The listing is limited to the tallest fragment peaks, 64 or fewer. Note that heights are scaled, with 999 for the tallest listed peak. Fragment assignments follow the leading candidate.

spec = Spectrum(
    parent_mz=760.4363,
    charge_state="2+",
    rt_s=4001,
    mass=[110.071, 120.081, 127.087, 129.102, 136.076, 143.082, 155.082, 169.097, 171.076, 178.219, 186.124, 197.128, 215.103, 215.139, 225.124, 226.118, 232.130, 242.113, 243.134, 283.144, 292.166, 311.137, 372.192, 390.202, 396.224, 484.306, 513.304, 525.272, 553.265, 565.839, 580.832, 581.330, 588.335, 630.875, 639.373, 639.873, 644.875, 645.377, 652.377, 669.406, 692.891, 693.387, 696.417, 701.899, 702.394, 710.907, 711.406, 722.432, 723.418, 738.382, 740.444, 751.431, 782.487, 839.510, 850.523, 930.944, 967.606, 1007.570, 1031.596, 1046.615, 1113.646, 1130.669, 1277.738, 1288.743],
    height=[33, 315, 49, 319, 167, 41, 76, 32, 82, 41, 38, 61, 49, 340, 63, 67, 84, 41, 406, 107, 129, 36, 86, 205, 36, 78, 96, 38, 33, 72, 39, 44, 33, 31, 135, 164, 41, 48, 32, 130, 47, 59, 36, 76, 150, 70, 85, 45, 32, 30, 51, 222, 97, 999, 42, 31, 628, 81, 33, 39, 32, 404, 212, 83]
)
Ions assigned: [(232.130, "y2"), (513.304, "y5"), (669.406, "y6"), (782.487, "y7"), (839.510, "y8"), (967.606, "y9"), (484.306, "y9++"), (1130.669, "y10"), (565.839, "y10++"), (1277.738, "y11"), (639.373, "y11++"), (243.134, "b2"), (390.202, "b3"), (553.265, "b4"), (738.382, "b6"), (1007.570, "b8"), (588.335, "b10++"), (1288.743, "b11"), (644.875, "b11++"), (701.899, "b12++"), (215.103, "y2-NH3"), (652.377, "y6-NH3"), (1113.646, "y10-NH3"), (225.124, "b2-H2O"), (372.192, "b3-H2O"), (692.891, "b12-H2O++"), (693.387, "b12-NH3++"), (215.139, "a2"), (525.272, "a4"), (751.431, "precursor-H2O++"), (169.097, "internal-PA"), (186.124, "internal-KG"), (283.144, "internal-FY-CO"), (292.166, "internal-YK"), (311.137, "internal-FY"), (396.224, "internal-PAIN"), (120.081, "imm(F)"), (136.076, "imm(Y)"), (639.873, "y11++ isotope"), (645.377, "b11++ isotope")]
Match: ELFYKGIRPAINV
Posterior probability: 99%
Runners-up: none found
Mods: none
Formula: C72H114N18O18
Precursor mass error: +1.4 ppm
From protein: ATP synthase F(1) complex subunit alpha, mitochondrial (ATP5F1A, P25705)
Location: 398-410
Measured neutral mass: 1518.858 Da
Residues whose order the peaks leave open: E1-L2, P9-A10

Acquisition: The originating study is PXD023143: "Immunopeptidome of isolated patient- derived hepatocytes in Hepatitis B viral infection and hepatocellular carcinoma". Origin (species): Homo sapiens. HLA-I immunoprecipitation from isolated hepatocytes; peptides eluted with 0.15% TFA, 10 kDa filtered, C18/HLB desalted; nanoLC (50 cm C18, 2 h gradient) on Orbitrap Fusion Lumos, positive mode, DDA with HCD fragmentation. Recorded for this sample: extract: HLA-I bound peptides (immunoprecipitation). The samples were not digested with a protease. Setup: Orbitrap Fusion Lumos, HCD.